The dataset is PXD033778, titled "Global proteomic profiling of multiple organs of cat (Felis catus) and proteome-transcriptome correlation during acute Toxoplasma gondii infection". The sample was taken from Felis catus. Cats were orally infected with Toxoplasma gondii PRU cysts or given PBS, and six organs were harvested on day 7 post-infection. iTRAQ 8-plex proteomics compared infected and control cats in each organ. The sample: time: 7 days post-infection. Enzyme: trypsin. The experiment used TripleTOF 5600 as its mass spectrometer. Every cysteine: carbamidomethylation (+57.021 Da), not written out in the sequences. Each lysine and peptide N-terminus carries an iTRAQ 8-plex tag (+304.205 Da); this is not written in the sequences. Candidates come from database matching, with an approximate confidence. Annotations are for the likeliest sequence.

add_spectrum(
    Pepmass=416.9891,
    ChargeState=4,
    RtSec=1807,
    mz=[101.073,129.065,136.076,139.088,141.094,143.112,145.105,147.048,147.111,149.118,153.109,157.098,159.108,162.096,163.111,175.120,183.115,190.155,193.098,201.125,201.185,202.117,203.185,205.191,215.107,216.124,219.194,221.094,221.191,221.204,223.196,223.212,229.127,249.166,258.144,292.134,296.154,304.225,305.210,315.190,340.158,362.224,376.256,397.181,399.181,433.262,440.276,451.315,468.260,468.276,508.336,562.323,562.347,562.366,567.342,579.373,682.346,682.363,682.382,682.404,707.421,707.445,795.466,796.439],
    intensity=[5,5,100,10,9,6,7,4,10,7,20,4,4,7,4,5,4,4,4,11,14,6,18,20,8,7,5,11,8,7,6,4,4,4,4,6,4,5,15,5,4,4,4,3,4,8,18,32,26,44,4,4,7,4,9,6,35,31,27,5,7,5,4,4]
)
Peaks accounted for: 451.315: y1 +K, 579.373: y2 +Q, 707.445: y4 +GA, 468.276: b1 +Y, 567.342: b2 +V, 682.363: b3 +D, 795.466: b4 +L, 562.347: y2-NH3, 440.276: a1, 136.076: imm(Y), 305.210: tag ion
Proposed peptide: YVDLYGAQK
Reliability: very strong, 99%
Modified residues: only the fixed ones | Elemental formula: C63[13C]14H121N17[15N]2O21 | Calculated monoisotopic mass: 1663.9395 Da | Mass error: -7.3 ppm | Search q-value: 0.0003 | Protein match: enoyl-CoA hydratase (HADHA, A0ABI7XMS2) | Residues: 748-756 | Measured neutral mass: 1663.927 Da